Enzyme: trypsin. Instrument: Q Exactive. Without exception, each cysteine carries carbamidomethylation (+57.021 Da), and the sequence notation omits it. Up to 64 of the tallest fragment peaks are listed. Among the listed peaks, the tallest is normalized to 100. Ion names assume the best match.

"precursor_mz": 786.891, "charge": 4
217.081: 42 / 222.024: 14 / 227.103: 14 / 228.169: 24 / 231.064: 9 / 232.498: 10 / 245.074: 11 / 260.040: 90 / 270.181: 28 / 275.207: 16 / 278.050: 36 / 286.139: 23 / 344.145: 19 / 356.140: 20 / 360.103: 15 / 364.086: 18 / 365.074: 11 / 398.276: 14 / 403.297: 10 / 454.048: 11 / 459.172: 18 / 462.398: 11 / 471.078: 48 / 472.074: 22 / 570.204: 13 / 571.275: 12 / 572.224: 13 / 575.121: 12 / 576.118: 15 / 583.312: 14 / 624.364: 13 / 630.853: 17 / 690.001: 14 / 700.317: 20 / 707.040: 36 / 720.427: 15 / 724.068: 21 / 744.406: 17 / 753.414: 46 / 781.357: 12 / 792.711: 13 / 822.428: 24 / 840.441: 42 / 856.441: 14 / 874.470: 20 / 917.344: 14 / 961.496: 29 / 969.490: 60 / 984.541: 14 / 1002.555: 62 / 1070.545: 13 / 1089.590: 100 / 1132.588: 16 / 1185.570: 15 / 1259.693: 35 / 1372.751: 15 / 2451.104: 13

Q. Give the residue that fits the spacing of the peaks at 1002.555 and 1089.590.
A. The observed gap, 87.035, agrees with the residue mass of serine (S), 87.032.

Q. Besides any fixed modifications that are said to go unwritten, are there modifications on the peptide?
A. No, nothing to report.

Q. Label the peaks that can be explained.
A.
- y10, 1089.590
- y9, 1002.555
- b9, 969.490
- b7, 753.414
- b8, 840.441
- y12, 1259.693
- b3, 270.181
- b8-H2O, 822.428
- internal DLG, 286.139
- internal DDL, 344.145
- internal DDLD, 459.172
- y14^2, 744.406
- y2, 275.207
- y6, 720.427
- b11, 1185.570
- internal DED, 360.103
- y9-H2O, 984.541
- b4, 398.276
- b6, 624.364
- b10, 1070.545
- y3, 403.297

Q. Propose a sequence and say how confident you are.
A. GIVKPEESETDEDDLDLGISPNATSEKKK
ID confidence: high, 99%

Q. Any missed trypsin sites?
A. Missed cleavage count: 2; located after K27 and K28.

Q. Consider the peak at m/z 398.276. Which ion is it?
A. At m/z 398.276 the ion is b4, which denotes the first 4 residues (GIVK), charge 1+.